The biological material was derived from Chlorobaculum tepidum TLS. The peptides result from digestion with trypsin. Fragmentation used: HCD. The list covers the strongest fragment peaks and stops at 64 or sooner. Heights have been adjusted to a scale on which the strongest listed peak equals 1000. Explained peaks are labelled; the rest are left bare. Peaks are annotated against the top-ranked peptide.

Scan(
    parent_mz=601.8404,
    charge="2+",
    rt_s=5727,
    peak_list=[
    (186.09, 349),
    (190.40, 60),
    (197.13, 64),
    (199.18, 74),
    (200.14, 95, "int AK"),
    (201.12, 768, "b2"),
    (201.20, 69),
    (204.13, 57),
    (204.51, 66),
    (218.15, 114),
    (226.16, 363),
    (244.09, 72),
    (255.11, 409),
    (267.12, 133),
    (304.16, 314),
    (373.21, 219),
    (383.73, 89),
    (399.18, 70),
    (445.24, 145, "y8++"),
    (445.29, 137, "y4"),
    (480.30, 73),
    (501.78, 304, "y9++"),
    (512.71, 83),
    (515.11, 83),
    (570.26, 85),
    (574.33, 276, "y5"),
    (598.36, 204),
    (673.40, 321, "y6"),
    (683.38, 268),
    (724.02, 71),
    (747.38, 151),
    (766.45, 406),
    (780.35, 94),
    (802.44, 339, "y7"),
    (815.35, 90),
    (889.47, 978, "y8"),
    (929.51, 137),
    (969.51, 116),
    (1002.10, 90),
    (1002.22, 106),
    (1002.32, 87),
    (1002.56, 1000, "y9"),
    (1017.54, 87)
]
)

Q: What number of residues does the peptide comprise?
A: The peptide is 11 residues long.

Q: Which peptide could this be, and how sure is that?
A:
  TVLSEVEAAKR	99%

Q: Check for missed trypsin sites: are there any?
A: Cleavage was missed after K10, for a total of 1.

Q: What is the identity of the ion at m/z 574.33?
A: The signal at m/z 574.33 corresponds to y5, namely the last 5 residues (EAAKR), charge 1+.